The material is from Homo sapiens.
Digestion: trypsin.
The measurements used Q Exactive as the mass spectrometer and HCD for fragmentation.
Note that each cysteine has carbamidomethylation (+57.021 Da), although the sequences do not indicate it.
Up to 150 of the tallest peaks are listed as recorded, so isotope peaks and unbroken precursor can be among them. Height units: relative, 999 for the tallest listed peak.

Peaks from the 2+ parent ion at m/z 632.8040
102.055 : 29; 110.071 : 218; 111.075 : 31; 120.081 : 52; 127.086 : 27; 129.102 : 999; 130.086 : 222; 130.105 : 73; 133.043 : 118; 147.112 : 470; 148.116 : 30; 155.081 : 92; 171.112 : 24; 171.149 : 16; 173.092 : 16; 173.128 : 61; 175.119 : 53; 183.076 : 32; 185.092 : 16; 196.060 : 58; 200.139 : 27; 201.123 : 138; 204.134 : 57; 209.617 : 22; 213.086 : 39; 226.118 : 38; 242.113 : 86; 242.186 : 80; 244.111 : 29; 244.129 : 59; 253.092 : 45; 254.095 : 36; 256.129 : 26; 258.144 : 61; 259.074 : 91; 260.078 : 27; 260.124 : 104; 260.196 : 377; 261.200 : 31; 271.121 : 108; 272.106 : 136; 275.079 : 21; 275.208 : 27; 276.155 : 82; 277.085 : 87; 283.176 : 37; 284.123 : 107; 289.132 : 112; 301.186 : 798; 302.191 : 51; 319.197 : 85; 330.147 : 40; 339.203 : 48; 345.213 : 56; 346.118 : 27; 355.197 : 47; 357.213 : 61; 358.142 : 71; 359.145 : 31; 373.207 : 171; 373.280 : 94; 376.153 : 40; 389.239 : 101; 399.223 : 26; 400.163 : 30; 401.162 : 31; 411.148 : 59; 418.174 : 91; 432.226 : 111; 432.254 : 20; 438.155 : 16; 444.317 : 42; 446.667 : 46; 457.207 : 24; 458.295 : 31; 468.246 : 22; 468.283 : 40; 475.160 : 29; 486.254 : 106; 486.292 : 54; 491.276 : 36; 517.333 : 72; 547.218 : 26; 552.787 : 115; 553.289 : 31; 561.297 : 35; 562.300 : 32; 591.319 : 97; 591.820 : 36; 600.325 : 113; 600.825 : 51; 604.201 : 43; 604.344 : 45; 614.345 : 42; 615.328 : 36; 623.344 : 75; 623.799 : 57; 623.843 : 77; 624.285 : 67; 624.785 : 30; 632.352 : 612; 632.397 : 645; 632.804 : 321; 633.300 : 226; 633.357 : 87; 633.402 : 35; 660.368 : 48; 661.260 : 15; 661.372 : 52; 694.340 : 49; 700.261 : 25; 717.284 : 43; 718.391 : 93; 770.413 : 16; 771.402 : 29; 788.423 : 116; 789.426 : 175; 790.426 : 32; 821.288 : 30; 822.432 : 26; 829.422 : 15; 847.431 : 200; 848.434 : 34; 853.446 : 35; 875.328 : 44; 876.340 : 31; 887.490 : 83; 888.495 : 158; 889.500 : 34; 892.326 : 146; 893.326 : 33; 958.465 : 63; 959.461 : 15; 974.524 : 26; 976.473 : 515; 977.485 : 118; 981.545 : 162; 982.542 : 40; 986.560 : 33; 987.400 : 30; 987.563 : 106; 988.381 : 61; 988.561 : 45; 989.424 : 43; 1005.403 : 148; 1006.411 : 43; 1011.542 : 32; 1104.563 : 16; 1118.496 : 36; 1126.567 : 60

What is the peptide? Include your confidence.
  CKEENCAILK (prob. 0.99)

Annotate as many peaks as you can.
immonium E (102.055), y1-H2O (129.102), y1-NH3 (130.086), y1-H2O+i (130.105), a1 (133.043), y1 (147.112), y1+i (148.116), y2-H2O (242.186), y2 (260.196), y2+i (261.200), b2-H2O (271.121), b2-NH3 (272.106), b2 (289.132), int. NCA (346.118), y3 (373.280), b3-H2O (400.163), b6^2 (411.148), b3 (418.174), b7-NH3^2 (438.155), y4 (444.317), b7^2 (446.667), int. ENCA (475.160), b4 (547.218), y9^2 (552.787), y9^2+i (553.289), y5 (604.344), prec-H2O^2 (623.799), prec-NH3^2 (624.285), prec-NH3^2+i (624.785), prec^2 (632.804), b5 (661.260), y6 (718.391), b6 (821.288), y7-H2O (829.422), y7 (847.431), y7+i (848.434), b7 (892.326), b7+i (893.326), y8-H2O (958.465), y8-H2O+i (959.461), y8 (976.473), y8+i (977.485), b8-H2O (987.400), b8-NH3 (988.381), b8 (1005.403), b8+i (1006.411), y9 (1104.563), b9 (1118.496)

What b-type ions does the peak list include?
b2, b3, b4, b5, b6, b7, b8 and b9.